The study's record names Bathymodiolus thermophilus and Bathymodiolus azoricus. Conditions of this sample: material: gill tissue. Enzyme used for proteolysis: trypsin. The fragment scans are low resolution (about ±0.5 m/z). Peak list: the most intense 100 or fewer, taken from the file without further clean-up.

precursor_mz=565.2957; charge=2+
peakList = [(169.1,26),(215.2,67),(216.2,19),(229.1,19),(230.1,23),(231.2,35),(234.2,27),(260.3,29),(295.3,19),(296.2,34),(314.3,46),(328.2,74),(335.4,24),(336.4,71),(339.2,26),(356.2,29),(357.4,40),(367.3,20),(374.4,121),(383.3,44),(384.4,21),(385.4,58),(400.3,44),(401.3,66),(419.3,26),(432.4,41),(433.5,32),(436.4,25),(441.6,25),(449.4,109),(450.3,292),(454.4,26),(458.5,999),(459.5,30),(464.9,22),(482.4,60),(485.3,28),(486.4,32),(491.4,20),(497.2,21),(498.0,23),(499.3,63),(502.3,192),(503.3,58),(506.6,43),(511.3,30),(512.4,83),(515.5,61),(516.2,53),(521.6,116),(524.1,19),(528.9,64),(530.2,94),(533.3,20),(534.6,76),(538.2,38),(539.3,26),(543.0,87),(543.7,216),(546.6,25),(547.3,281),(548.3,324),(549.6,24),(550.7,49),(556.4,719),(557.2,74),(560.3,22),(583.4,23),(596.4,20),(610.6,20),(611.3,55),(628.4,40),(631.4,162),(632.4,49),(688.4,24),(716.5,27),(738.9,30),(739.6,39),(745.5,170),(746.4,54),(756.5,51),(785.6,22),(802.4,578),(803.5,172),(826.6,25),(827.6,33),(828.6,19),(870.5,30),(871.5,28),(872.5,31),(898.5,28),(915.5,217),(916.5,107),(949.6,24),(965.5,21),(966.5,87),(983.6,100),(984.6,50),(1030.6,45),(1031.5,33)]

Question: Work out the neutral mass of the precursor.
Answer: It comes to 1128.577 Da, via (m/z − 1.00728) × 2.

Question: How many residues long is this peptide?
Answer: A total of 10 residues.

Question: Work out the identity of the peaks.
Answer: b2 at 215.2; y2 at 260.3; b3 at 328.2; y3-H2O at 356.2; b4-H2O at 367.3; y3 at 374.4; y8-H2O^2 at 449.4; y8^2 at 458.5; y4-NH3 at 485.3; b5 at 499.3; y4 at 502.3; y4+i at 503.3; precursor-H2O^2 at 556.4; b6-NH3 at 611.3; y5 at 631.4; y5+i at 632.4; y6 at 745.5; y6+i at 746.4; y7 at 802.4; y7+i at 803.5; b8 at 870.5; y8-NH3 at 898.5; y8 at 915.5; y8+i at 916.5; b9-H2O at 965.5; b9-NH3 at 966.5; b9 at 983.6; b9+i at 984.6; y9 at 1030.6; y9+i at 1031.5

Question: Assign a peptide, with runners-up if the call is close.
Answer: VDLGNEQNIK, probability 99%

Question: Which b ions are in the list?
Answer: b2, b3, b5, b8 and b9.

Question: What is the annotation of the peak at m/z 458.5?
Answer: That peak, m/z 458.5, is y8^2: the last 8 residues (LGNEQNIK), charge 2+.